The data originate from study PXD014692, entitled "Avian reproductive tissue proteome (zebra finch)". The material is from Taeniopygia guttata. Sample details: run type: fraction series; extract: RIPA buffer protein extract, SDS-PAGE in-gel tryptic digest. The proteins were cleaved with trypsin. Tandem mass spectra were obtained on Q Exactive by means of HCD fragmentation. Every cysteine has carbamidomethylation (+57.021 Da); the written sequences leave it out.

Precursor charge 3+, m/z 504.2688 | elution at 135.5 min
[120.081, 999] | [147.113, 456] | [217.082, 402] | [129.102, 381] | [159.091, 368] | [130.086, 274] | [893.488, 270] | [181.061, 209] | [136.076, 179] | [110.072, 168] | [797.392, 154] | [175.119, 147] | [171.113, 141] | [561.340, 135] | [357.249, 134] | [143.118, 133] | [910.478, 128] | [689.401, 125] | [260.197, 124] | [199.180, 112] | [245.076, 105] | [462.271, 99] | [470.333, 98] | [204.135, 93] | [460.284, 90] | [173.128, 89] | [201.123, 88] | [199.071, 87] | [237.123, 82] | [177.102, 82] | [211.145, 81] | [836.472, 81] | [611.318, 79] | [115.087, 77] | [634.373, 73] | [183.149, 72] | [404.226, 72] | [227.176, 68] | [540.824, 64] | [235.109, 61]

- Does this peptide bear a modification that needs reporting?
  No, there is none to report.

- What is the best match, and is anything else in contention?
  DEWLRPEDLPLK
Confidence in the match: 0.99

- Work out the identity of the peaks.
  129.102: y1-H2O
130.086: y1-NH3
147.113: y1
159.091: W immonium
217.082: a2
245.076: b2
260.197: y2
357.249: y3
470.333: y4
540.824: y9^2+
797.392: b6

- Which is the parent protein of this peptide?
  Serine--tRNA ligase, cytoplasmic (SARS1, H0YT74), residues 363 to 374.

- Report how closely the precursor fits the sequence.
  theoretical_mz=504.2682; error=+1.2 ppm.

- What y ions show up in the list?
  y1, y2, y3, y4 and y9.

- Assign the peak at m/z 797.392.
  The identity of the m/z 797.392 peak is b6: the first 6 residues (DEWLRP), charge 1+.